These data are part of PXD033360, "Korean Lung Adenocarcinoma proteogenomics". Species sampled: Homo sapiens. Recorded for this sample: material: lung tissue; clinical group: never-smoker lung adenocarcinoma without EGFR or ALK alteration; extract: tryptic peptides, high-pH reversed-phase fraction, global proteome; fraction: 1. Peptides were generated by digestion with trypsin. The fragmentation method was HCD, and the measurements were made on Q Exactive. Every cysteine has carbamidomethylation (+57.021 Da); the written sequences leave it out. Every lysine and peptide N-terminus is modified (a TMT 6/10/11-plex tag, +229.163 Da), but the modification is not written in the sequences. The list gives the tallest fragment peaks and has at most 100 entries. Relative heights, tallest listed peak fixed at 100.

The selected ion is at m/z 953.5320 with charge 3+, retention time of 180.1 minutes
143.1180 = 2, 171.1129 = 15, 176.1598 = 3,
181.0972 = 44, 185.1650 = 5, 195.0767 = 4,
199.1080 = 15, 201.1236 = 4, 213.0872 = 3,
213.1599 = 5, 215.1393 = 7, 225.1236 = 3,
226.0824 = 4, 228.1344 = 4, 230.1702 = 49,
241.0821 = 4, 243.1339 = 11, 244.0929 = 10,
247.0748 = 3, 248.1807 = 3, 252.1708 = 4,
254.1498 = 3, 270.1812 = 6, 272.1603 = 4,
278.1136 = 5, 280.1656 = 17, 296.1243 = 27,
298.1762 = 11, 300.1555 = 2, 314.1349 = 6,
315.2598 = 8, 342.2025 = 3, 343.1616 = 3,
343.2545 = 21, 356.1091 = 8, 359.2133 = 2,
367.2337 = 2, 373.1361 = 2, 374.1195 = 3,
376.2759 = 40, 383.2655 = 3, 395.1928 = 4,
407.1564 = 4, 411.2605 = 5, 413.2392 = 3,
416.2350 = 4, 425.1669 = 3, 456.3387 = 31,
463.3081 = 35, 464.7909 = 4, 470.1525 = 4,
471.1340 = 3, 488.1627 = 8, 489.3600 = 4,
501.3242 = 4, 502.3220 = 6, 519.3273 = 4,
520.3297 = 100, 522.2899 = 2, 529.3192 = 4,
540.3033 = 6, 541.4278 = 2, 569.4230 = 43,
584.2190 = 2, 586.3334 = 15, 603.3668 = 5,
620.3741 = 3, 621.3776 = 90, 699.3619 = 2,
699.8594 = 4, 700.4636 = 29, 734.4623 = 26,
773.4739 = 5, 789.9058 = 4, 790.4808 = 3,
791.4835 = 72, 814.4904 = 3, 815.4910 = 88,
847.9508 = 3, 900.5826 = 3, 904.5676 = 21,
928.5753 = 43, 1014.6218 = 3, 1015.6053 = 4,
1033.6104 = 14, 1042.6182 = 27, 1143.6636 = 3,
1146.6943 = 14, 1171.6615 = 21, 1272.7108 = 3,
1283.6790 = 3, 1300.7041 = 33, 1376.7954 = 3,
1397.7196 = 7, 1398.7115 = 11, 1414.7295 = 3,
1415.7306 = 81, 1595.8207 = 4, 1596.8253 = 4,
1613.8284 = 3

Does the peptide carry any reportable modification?
No, nothing to report.

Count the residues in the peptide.
Length: 22 residues.

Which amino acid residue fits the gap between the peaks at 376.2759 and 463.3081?
The residue matching the gap of 87.0322 is serine (S), residue mass 87.0320.

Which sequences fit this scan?
ILLMDLNEEDPTVLELGITGSK 0.99

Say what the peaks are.
143.1180 int(LG-CO) | 171.1129 int(LG) | 181.0972 int(PT-H2O) | 185.1650 int(VL-CO) | 199.1080 int(PT) | 201.1236 int(TV) | 213.0872 int(DP) | 213.1599 int(VL) | 215.1393 int(IT) | 225.1236 int(LE-H2O) | 226.0824 int(NE-H2O) | 228.1344 int(LN) | 230.1702 intact tag | 243.1339 int(LE) | 244.0929 int(NE) | 247.0748 int(MD) | 254.1498 int(GIT-H2O) | 272.1603 int(GIT) | 280.1656 int(PTV-H2O) | 296.1243 int(DPT-H2O) | 298.1762 int(PTV) | 300.1555 int(ELG) | 314.1349 int(DPT) | 315.2598 a(1) | 342.2025 int(VLE) | 343.1616 int(DLN) | 343.2545 b(1) | 356.1091 int(EED-H2O) | 373.1361 int(NEE) | 374.1195 int(EED) | 376.2759 y(1) | 411.2605 int(PTVL) | 413.2392 int(LELG) | 456.3387 b(2) | 463.3081 y(2) | 488.1627 int(NEED) | 502.3220 y(3)-H2O | 520.3297 y(3) | 540.3033 int(PTVLE) | 541.4278 a(3) | 569.4230 b(3) | 603.3668 y(4)-H2O | 621.3776 y(4) | 700.4636 b(4) | 734.4623 y(5) | 773.4739 y(6)-H2O | 791.4835 y(6) | 815.4910 b(5) | 900.5826 a(6) | 904.5676 y(7) | 928.5753 b(6) | 1014.6218 a(7) | 1015.6053 y(8)-H2O | 1033.6104 y(8) | 1042.6182 b(7) | 1143.6636 a(8) | 1146.6943 y(9) | 1171.6615 b(8) | 1272.7108 a(9) | 1283.6790 b(9)-NH3 | 1300.7041 b(9) | 1397.7196 b(10)-H2O | 1398.7115 b(10)-NH3 | 1415.7306 b(10) | 1595.8207 b(12)-H2O | 1596.8253 b(12)-H2O M+1 | 1613.8284 b(12)